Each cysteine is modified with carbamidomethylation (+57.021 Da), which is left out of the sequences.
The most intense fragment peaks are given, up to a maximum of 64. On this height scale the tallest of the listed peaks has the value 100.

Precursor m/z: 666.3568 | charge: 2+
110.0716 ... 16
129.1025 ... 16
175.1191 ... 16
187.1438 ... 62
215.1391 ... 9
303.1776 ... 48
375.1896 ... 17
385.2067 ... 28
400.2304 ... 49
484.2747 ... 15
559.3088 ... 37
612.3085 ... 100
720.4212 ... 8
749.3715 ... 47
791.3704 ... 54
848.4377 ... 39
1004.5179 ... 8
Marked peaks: 175.12 y_1 +R, 400.23 y_4 +APG, 612.31 y_6 +PD, 749.37 y_7 +H, 375.19 y_7^2+, 848.44 y_8 +V, 1004.52 y_10 +GV, 559.31 y_11^2+ +L, 385.21 b_4, 484.27 b_5 +V, 110.07 imm(H)
Assignment: VDLGVVHPDAPGR
How sure: 0.99
Modifications: none | Formula: C58H94N18O18 | Error: -0.2 ppm | Matched intensity: 65% | Backbone bonds with an ion: 8 of 12 | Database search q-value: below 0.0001 | Observed mass: 1330.699 Da

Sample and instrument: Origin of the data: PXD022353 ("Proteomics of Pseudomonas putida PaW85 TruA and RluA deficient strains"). Derived from Pseudomonas putida KT2440. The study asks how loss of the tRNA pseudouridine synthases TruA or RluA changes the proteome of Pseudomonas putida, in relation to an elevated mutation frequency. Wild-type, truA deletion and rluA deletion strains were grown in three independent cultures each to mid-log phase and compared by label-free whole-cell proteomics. Proteins were subjected to digestion with trypsin. What were the spectra measured on? LTQ Orbitrap XL.